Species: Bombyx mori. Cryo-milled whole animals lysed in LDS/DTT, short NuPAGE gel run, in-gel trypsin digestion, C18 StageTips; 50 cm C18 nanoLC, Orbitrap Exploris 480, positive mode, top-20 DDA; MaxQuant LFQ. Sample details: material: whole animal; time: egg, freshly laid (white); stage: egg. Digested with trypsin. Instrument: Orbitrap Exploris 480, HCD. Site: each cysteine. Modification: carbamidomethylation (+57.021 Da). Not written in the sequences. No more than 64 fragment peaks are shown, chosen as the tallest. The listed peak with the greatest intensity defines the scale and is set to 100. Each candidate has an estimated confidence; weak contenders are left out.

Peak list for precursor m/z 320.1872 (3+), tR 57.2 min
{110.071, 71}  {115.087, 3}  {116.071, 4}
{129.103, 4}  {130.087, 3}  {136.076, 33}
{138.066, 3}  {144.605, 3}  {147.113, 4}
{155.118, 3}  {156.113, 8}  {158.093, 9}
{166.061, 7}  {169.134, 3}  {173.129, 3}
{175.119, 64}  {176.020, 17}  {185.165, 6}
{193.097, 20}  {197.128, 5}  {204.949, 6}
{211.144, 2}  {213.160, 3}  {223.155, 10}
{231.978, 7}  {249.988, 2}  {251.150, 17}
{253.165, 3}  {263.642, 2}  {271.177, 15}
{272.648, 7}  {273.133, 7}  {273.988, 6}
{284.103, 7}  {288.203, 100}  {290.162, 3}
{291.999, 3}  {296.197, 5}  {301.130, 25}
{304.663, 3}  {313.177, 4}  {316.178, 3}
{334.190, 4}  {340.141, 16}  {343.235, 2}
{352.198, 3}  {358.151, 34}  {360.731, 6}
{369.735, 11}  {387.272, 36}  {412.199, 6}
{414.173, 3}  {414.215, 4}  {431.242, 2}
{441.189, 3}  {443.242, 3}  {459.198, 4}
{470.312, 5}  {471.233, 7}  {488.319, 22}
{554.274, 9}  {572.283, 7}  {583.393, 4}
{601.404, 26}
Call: GYHLTVLR (confidence 99%)
Modified residues: none
Monoisotopic mass: 957.5396 Da
Error: +0.2 ppm
Share of listed intensity explained: 80%
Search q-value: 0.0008
Protein: Egg-specific protein (693022, Q17219)
Location: 213-220
Organism: Bombyx mori
Peptide ends: one end was not made by the enzyme
Order not fixed by the main ion series: G1-Y2
What each peak is:
- 175.119: y1
- 288.203: y2
- 144.605: y2++
- 387.272: y3
- 488.319: y4
- 601.404: y5
- 369.735: y6++
- 358.151: b3
- 471.233: b4
- 572.283: b5
- 158.093: y1-NH3
- 271.177: y2-NH3
- 470.312: y4-H2O
- 583.393: y5-H2O
- 360.731: y6-H2O++
- 340.141: b3-H2O
- 554.274: b5-H2O
- 193.097: a2
- 443.242: a4
- 185.165: int VL-CO
- 213.160: int VL
- 223.155: int HL-CO
- 251.150: int HL
- 273.133: int YH-CO
- 301.130: int YH
- 334.190: int HLT-H2O
- 352.198: int HLT
- 414.215: int YHL
- 110.071: Imm-H
- 136.076: Imm-Y